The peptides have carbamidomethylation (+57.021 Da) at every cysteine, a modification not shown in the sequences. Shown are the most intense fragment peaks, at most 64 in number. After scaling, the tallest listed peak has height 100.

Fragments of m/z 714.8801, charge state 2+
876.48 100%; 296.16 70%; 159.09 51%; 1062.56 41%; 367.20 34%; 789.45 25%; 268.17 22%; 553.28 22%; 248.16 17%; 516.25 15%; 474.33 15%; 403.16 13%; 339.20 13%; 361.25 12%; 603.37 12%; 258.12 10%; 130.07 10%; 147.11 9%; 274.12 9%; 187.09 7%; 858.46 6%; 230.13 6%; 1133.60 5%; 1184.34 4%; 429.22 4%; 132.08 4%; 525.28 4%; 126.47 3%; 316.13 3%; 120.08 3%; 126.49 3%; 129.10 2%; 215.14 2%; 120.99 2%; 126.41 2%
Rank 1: [-18.0106]-EAIAWSWELLTK (prob. 75%); alternatively something unlisted (prob. 25%)
Measured neutral mass: 1427.746 Da
Peak labels: 129.10 [y1-H2O], 147.11 [y1], 159.09 [Imm-W], 215.14 [LT internal], 230.13 [AW-CO internal], 248.16 [y2], 258.12 [AW internal], 268.17 [a3], 274.12 [WS internal], 296.16 [b3], 316.13 [WE internal], 339.20 [a4], 361.25 [y3], 367.20 [b4], 403.16 [SWE internal], 474.33 [y4], 516.25 [SWEL internal], 525.28 [a5], 553.28 [b5], 603.37 [y5], 789.45 [y6], 858.46 [y7-H2O], 876.48 [y7], 1062.56 [y8], 1133.60 [y9]

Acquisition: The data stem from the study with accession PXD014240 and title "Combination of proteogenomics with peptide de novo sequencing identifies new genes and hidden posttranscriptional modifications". The sample analysed here came from Sordaria macrospora. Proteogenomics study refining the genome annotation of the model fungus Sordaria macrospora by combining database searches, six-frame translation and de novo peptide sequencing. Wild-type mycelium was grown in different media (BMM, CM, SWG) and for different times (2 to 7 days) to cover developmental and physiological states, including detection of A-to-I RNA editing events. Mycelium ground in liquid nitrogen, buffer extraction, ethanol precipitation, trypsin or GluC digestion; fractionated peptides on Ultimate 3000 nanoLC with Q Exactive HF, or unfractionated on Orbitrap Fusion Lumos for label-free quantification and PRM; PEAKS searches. The sample: strain: R19027 (wild type); genotype: wild type; genome: PRJNA391581; material: mycelium; time: 7 days; medium: BMM liquid medium; method: trypsin digestion, pH 8. Protease: trypsin.